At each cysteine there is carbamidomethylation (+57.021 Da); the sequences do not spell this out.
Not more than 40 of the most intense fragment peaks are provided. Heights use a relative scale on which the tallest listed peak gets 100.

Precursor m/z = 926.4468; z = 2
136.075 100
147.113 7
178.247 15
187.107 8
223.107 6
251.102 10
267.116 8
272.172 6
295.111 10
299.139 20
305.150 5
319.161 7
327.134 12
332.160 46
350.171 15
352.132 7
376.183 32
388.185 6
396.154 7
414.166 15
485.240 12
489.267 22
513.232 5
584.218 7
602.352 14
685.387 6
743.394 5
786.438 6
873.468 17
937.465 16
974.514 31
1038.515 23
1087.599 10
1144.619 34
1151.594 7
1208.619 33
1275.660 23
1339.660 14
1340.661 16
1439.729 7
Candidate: VSYYMGLTSTM[Oxidation]LLGGDK
Certainty: near certain, 99%
Competing matches: n/a
PTMs: oxidation on M11
Calculated monoisotopic mass: 1850.8794 Da
Error: -0.2 ppm
Matched intensity: 92%
Bonds covered: 12 of 16
Order not fixed by the main ion series: V1-S2, S9-M11, G15-D16
Ion assignments:
147.11 → y1
319.16 → y3
376.18 → y4
489.27 → y5
602.35 → y6
937.47 → y9
1038.52 → y10
1151.59 → y11
1208.62 → y12
1339.66 → y13
187.11 → b2
350.17 → b3
513.23 → b4
685.39 → y7-CH4SO
786.44 → y8-CH4SO
873.47 → y9-CH4SO
974.51 → y10-CH4SO
1087.60 → y11-CH4SO
1144.62 → y12-CH4SO
1275.66 → y13-CH4SO
332.16 → b3-H2O
485.24 → a4
223.11 → internal SY-CO
251.10 → internal SY
267.12 → internal YM-CO
295.11 → internal YM
299.14 → internal YY-CO
327.13 → internal YY
352.13 → internal YMG
396.15 → internal SYY-H2O
414.17 → internal SYY
136.08 → imm(Y)
1340.66 → y13 13C

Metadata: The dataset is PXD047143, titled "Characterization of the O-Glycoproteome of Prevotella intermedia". In terms of species, the sample is from Prevotella intermedia ATCC 25611 = DSM 20706. Sample conditions: strain: ATCC 25611. Protein digestion was performed with trypsin. Mass spectrometer used: Orbitrap Fusion Lumos.